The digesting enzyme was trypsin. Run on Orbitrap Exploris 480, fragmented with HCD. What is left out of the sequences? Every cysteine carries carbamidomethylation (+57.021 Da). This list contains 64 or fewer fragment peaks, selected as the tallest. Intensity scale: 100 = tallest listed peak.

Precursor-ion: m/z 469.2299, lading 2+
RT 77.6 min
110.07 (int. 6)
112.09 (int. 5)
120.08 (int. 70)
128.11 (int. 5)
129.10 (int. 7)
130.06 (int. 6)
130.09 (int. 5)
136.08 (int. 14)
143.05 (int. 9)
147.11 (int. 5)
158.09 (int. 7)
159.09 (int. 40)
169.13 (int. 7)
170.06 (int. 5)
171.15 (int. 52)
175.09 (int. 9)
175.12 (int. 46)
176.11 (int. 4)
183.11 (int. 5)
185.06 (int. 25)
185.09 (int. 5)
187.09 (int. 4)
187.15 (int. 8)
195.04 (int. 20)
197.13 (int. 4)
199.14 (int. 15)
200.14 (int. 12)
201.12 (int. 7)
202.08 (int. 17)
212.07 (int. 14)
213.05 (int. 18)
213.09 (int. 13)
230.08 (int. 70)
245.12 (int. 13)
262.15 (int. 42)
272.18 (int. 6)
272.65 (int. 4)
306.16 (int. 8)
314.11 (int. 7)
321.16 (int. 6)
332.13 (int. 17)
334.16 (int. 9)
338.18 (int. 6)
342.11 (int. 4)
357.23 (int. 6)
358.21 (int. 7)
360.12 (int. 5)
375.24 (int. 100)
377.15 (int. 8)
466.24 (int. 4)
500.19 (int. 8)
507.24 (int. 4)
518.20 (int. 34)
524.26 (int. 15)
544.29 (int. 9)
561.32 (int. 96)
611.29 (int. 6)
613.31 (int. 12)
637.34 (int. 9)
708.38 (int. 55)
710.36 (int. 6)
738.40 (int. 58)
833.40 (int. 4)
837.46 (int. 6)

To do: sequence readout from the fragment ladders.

The precursor's neutral mass is 936.445 Da, given m/z 469.2299 and charge 2+.

In the y series, reading runs from the C-terminus and begins at water plus a proton (19.018):
y1 175.12: +156.10 = R
y2 262.15: +87.03 = S
y3 375.24: +113.09 = L/I
y4 561.32: +186.08 = W
y5 708.38: +147.06 = F
What remains between the final y ion and the whole peptide (MH+)? 229.07 = tentatively D + N, order unknown

Reading from the N-terminal end, the b series starts at a proton (1.007):
b2 230.08: +229.07 = tentatively D + N, order unknown
b3 377.15: +147.07 = F

Sequence with mass gaps: <gap 229.07>FWLSR. I and L are not distinguished.

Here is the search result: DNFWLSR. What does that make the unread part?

DN accounts for the 229.07 gap (calc. 229.070).
Calculated mass 936.445 Da; observed 936.445 Da.

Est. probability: 0.99
Ions assigned: 112.09 (immonium R-NH3); 120.08 (immonium F); 158.09 (y1-NH3); 159.09 (immonium W); 175.12 (y1); 183.11 (int(LS-H2O)); 201.12 (int(LS)); 202.08 (a2); 212.07 (b2-H2O); 213.05 (b2-NH3); 230.08 (b2); 245.12 (y2-NH3); 262.15 (y2); 272.65 (y4-NH3²⁺); 306.16 (int(FW-CO)); 334.16 (int(FW)); 357.23 (y3-H2O); 358.21 (y3-NH3); 360.12 (b3-NH3); 375.24 (y3); 377.15 (b3); 544.29 (y4-NH3); 561.32 (y4); 708.38 (y5)
Another precursor seems to contribute: VVTLWYR (2+), giving 199.14 (b2); 338.18 (y2); 524.26 (y3); 637.34 (y4); 738.40 (y5); 837.46 (y6)